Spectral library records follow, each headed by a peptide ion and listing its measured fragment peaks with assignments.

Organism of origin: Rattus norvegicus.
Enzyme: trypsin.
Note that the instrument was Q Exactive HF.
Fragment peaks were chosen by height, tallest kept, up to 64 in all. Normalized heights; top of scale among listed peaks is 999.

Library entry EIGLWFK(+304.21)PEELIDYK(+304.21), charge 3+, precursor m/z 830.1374
120.081 90 imm F
143.118 88
159.092 565 imm W
197.129 166
199.108 84 int. PE-CO
215.139 382 a2
225.124 276 b2-H2O
227.103 181 int. PE
230.170 131
243.134 136 b2
254.150 94
282.145 195 b3-H2O
300.156 363 b3
300.171 52 int. LW
305.215 465 cleaved tag
306.160 77
356.146 356 int. PEE
357.192 102 int. GLW
367.234 152
385.245 140 a4
388.288 655
395.229 127 b4-H2O
405.315 61
413.240 87 b4
441.235 63
451.320 437 y1
461.305 290
469.230 248 int. PEEL
580.378 440 int. FK(+304.21)
581.309 278 b5-H2O
599.319 90 b5
608.373 249
614.384 781 y2
697.342 90 int. PEELID
709.422 57
729.411 999 y3
738.463 76
766.458 615 int. WFK(+304.21)
788.447 83 int. K(+304.21)PEE
842.495 536 y4
879.538 78 int. LWFK(+304.21)
901.532 65
908.570 71
935.514 76
936.565 248
955.579 234 y5
1048.600 55
1065.609 91
1084.622 167 y6
1121.598 62
1129.644 81
1150.695 57 a7
1154.599 60
1160.680 155 b7-H2O
1178.691 281 b7
1213.665 65 y7
1276.714 60
1292.707 94 y8-H2O
1310.719 987 y8
1586.900 161
1733.967 100
1743.020 415 y9
1889.086 317
2075.167 166
Certainty: 0.99